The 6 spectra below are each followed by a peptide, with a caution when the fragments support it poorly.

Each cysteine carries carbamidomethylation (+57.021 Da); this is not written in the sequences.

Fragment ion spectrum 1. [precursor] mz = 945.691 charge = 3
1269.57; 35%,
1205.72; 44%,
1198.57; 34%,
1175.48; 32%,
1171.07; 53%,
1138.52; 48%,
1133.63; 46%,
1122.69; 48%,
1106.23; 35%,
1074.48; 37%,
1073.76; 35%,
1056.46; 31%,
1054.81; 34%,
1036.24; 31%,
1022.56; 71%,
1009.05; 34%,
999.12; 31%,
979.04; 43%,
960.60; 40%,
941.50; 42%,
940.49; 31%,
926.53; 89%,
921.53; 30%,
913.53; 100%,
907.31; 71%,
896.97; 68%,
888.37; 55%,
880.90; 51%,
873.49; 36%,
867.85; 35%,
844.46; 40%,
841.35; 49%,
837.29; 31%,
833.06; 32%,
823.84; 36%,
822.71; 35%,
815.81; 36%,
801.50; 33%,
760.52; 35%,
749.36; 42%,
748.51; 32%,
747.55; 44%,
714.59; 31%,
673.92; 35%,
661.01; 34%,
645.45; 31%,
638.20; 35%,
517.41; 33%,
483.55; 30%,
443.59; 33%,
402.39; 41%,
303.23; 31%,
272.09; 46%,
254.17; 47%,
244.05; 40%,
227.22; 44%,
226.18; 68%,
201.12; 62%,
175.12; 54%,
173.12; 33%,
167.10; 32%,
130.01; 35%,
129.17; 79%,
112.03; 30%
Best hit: EAAAES(ph)DRELNEDDSTDCDDDVQR
ID confidence: moderate
Other candidates: EAAAESDRELNEDDS(ph)TDCDDDVQR - very weak; EAAAESDRELNEDDST(ph)DCDDDVQR - very weak
These differ only in where the modification sits.
Organism: Homo sapiens
Labelled peaks, taking the likeliest candidate: 173.12 (a2), 175.12 (y1), 201.12 (b2), 244.05 (a3), 272.09 (b3), 303.23 (y2), 402.39 (y3), 517.41 (y4), 747.55 (y6), 907.31 (y7), 913.53 (precursor-H3PO4³⁺), 1022.56 (y8)

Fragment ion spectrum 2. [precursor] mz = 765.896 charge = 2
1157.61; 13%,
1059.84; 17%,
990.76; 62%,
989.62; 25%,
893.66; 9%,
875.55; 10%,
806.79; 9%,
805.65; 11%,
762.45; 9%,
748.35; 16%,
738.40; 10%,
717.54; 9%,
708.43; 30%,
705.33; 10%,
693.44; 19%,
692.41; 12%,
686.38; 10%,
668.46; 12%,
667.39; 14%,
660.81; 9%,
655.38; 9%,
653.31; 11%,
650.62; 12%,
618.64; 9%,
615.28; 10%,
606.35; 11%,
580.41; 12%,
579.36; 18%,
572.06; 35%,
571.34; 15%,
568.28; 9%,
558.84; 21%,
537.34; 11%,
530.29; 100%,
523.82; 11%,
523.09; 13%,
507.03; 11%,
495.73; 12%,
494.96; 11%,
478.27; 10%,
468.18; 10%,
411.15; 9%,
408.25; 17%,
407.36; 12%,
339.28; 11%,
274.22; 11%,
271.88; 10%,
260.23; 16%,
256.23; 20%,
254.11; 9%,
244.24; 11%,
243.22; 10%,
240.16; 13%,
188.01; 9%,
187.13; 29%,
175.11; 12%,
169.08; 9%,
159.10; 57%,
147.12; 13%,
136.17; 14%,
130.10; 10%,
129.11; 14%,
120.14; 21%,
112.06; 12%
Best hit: SVSTS(ph)PSILTAFLK
ID confidence: strong
Other candidates: SVST(ph)SPSILTAFLK - very weak
These differ only in where the modification sits.
Molecular formula: C66H112N15O24P; Organism: Homo sapiens; Residues the ladder does not order: S1-V2, T4-S5, P6-S7
Labelled peaks, taking the likeliest candidate: 120.14 (immonium F), 129.11 (y1-H2O), 147.12 (y1), 159.10 (a2), 169.08 (b2-H2O), 187.13 (b2), 243.22 (y2-NH3), 256.23 (b3-H2O), 260.23 (y2), 274.22 (b3), 407.36 (y3), 478.27 (y4), 530.29 (y10-H3PO4²⁺), 579.36 (y5), 692.41 (y6), 805.65 (y7), 875.55 (y8-NH3), 989.62 (y9)

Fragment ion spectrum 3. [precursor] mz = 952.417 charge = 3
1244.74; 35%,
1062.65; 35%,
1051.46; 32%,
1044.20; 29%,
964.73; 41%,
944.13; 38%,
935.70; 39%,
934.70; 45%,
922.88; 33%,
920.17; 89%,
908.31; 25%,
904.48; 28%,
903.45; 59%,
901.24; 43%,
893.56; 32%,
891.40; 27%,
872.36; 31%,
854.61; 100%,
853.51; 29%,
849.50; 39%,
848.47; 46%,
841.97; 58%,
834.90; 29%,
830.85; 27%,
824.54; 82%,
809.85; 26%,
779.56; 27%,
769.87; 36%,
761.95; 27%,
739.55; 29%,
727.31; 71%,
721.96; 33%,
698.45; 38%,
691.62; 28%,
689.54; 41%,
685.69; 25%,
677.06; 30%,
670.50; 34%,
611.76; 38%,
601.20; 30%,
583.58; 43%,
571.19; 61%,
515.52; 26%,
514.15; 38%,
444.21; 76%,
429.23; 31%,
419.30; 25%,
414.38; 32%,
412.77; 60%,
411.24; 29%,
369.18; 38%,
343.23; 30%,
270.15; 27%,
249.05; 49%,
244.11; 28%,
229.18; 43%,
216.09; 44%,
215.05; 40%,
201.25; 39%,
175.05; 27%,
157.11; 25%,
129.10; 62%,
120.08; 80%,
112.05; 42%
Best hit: TITSAHTSSTSTSLESDSAS(ph)PGVSDHGR
ID confidence: strong
Molecular formula: C110H180N35O52P; Organism: Homo sapiens; Residues the ladder does not order: T1-I2, T3-T10, T12-S20, S24-D25, H26-G27
Labelled peaks: 157.11 (y1-H2O), 175.05 (y1), 215.05 (b2), 369.18 (y3), 412.77 (y8²⁺), 571.19 (y5), 670.50 (y6), 691.62 (y14-H3PO4²⁺), 727.31 (y7), 824.54 (y8), 891.40 (y17²⁺), 920.17 (precursor-H3PO4³⁺), 934.70 (y18²⁺), 1044.20 (b22-H3PO4²⁺ or y10-H2O), 1051.46 (y11-H3PO4)

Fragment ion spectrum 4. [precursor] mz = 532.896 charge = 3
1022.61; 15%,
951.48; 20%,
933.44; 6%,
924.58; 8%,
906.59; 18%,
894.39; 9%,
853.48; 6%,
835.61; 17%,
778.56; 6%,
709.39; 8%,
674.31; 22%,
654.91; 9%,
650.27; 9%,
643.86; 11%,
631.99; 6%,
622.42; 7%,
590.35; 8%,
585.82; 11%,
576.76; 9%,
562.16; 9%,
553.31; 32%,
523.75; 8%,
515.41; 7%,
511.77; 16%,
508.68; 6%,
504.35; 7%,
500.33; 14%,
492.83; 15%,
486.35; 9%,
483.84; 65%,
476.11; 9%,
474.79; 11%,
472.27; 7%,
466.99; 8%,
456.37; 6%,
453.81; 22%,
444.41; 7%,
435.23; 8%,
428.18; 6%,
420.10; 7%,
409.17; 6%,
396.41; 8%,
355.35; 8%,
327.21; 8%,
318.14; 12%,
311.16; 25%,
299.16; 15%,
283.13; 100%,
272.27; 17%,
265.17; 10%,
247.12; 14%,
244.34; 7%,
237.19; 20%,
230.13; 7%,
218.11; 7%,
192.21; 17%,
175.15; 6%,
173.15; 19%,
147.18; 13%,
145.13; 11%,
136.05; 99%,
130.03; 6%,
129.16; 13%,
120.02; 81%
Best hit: FYYTAGSSS(ph)PTHAK
ID confidence: strong
Other candidates: FYYTAGSS(ph)SPTHAK - very weak
These differ only in where the modification sits.
Molecular formula: C69H98N17O25P; Organism: Homo sapiens; Residues the ladder does not order: Y3-T4, S7-S9, T11-H12
Labelled peaks, taking the likeliest candidate: 120.02 (immonium F), 129.16 (y1-H2O), 136.05 (immonium Y), 147.18 (y1), 218.11 (y2), 283.13 (a2), 299.16 (y8³⁺), 311.16 (b2), 318.14 (y9³⁺), 355.35 (y3 or y7-H3PO4²⁺), 456.37 (y4), 476.11 (y9²⁺), 483.84 (y13³⁺), 500.33 (precursor-H3PO4³⁺), 511.77 (y10²⁺), 553.31 (y5), 562.16 (y11²⁺ or b10-H2O²⁺), 622.42 (y6-H3PO4), 643.86 (y12²⁺), 709.39 (y7-H3PO4), 853.48 (y9-H3PO4), 894.39 (y8), 924.58 (y10-H3PO4), 933.44 (y9-H2O), 951.48 (y9), 1022.61 (y10)

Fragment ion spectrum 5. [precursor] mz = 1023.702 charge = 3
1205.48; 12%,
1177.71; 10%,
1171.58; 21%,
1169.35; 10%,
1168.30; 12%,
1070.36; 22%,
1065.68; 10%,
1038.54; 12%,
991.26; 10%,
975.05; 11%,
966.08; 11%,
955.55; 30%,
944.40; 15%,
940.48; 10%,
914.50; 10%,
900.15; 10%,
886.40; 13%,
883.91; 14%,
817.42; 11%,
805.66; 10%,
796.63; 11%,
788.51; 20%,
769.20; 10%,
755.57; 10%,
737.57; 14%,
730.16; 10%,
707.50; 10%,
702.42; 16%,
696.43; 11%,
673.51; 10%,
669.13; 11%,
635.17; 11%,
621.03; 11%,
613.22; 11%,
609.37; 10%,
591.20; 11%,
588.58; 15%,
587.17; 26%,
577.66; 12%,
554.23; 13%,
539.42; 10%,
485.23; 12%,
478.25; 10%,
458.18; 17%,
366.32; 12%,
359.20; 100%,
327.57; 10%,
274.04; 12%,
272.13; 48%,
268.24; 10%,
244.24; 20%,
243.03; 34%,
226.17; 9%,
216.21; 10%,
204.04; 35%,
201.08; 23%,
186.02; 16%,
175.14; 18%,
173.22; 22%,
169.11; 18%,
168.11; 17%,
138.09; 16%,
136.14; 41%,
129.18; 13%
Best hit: SIS(ph)QSSTDSYS(ph)SAASYTDSS(ph)DDEVSPR
ID confidence: very weak
Other candidates: SIS(ph)QSSTDSYS(ph)SAASYTDS(ph)SDDEVSPR - very weak; SIS(ph)QSSTDSYSSAASYTDS(ph)S(ph)DDEVSPR - very weak; SIS(ph)QSSTDS(ph)YSSAASYTDSS(ph)DDEVSPR - very weak
These differ only in where the modification sits.
Labelled peaks, taking the likeliest candidate: 136.14 (immonium Y), 175.14 (y1), 201.08 (b2), 272.13 (y2), 359.20 (y3), 458.18 (y4), 485.23 (b5-H3PO4), 587.17 (y5), 702.42 (y6), 769.20 (y13²⁺), 817.42 (y7), 883.91 (y16²⁺), 886.40 (y8-H3PO4 or b8), 1038.54 (b10-H3PO4), 1168.30 (y10-H2O), 1169.35 (y10-H2O iso1), 1205.48 (b11-H3PO4)

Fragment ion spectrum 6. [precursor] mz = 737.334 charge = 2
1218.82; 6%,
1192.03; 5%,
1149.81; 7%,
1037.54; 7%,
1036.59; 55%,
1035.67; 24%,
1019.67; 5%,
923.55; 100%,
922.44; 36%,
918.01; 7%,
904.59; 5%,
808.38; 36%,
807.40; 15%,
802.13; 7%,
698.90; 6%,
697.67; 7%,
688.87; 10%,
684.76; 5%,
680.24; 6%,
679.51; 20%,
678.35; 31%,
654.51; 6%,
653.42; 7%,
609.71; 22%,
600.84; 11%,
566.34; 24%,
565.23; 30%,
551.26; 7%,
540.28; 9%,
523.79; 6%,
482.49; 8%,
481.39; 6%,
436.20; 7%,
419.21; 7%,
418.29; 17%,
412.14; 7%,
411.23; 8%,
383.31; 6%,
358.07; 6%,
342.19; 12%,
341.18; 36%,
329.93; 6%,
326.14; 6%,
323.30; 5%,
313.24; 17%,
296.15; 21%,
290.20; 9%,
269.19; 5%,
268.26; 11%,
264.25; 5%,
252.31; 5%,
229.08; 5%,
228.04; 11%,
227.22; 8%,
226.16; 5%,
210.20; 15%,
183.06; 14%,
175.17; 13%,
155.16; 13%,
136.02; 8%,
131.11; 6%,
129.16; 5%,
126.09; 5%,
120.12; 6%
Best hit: ASS(ph)IIDELFQDR
ID confidence: moderate
Other candidates: AS(ph)SIIDELFQDR - very weak
These differ only in where the modification sits.
Organism: Homo sapiens
Labelled peaks, taking the likeliest candidate: 120.12 (immonium F), 131.11 (a2), 175.17 (y1), 228.04 (b3-H3PO4), 290.20 (y2), 326.14 (b3), 341.18 (b4-H3PO4), 411.23 (a4), 418.29 (y3), 565.23 (y4), 678.35 (y5), 807.40 (y6), 904.59 (y7-H2O), 922.44 (y7), 1035.67 (y8)

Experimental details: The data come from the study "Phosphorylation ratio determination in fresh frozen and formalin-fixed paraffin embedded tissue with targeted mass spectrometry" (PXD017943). The origin of the sample is Homo sapiens. Acquisition was done on Orbitrap Fusion Lumos. Fragment masses are of low resolution, good to about 0.5 m/z.